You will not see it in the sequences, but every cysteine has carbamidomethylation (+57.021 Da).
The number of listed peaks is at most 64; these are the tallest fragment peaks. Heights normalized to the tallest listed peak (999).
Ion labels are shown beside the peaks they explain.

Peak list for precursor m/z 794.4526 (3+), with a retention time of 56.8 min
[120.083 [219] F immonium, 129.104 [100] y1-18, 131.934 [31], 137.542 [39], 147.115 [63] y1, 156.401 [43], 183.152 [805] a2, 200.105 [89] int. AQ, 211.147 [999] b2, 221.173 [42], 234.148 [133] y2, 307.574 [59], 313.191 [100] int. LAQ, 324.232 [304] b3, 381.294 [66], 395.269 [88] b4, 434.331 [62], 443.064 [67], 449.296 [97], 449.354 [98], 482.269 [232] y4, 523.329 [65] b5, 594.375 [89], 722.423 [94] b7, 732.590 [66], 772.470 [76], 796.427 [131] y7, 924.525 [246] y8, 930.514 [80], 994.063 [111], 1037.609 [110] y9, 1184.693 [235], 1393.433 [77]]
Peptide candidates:
1. PLLAQAQNFTLFIKNTVTFSK | 99%
Formula: C112H177N27O30 | Explained intensity: 74% | Bond coverage: 11 of 20 | Source protein: P2X purinoceptor 6 (P2RX6, O15547) | Residues: 188-208

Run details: Biological source: Homo sapiens. Enzymatic digestion was performed using trypsin. The technique used to fragment the peptides was HCD.